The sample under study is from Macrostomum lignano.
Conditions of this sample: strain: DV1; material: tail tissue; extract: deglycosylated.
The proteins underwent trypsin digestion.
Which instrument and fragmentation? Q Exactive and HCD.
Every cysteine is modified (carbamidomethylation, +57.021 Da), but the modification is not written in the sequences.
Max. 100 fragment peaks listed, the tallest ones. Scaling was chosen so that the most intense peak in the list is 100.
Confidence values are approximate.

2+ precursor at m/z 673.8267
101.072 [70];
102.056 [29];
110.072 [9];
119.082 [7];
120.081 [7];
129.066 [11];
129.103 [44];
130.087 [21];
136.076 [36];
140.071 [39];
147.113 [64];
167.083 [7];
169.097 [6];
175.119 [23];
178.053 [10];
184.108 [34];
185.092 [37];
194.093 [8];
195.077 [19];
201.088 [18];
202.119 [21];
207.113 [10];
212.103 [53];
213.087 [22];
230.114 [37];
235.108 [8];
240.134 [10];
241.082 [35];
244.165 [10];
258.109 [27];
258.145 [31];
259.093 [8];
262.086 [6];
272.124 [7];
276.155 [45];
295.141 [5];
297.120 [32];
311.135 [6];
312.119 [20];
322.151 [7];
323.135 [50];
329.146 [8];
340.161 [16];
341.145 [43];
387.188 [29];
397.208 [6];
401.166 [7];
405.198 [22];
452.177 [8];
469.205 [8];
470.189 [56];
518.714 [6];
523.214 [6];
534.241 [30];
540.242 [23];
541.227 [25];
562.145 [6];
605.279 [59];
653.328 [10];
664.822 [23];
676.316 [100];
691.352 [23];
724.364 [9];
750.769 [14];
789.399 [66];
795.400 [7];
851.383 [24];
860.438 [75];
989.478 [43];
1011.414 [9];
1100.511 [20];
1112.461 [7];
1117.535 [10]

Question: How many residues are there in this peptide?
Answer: A total of 12 residues.

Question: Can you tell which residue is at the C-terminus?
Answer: K, lysine.

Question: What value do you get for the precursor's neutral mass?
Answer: 1345.639 Da, which is the difference m/z − 1.00728 multiplied by 2.

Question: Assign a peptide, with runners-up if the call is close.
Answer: QTQEALAAEEEK
ID confidence: almost certain, 99%

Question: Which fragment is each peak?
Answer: y1 = 147.113 | y2 = 276.155 | y3 = 405.198 | y4 = 534.241 | y5 = 605.279 | y6 = 676.316 | y7 = 789.399 | y8 = 860.438 | y9 = 989.478 | y10 = 1117.535 | b2 = 230.114 | y1-H2O = 129.103 | y1-NH3 = 130.087 | y2-H2O = 258.145 | y3-H2O = 387.188 | y10-NH3 = 1100.511 | b2-H2O = 212.103 | b2-NH3 = 213.087 | b3-H2O = 340.161 | b3-NH3 = 341.145 | b4-H2O = 469.205 | b4-NH3 = 470.189 | b5-H2O = 540.242 | b5-NH3 = 541.227 | b6-H2O = 653.328 | b7-H2O = 724.364 | b8-H2O = 795.400 | a1 = 101.072 | a2 = 202.119 | p-H2O 2+ = 664.822 | int(EA) = 201.088 | int(EE-H2O) = 241.082 | int(QE) = 258.109 | int(EE) = 259.093 | int(AAE) = 272.124 | int(QEA-H2O) = 311.135 | int(QEA) = 329.146 | int(AAEE) = 401.166 | imm. E = 102.056

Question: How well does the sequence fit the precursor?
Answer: We calculate m/z 673.8253, so the error is +2.0 ppm.

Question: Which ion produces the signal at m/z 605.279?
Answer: The peak at m/z 605.279 is y5: the last 5 residues (AEEEK), charge 1+.

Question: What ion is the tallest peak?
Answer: The identity of the m/z 676.316 peak is y6: the last 6 residues (AAEEEK), charge 1+.

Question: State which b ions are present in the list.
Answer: b2.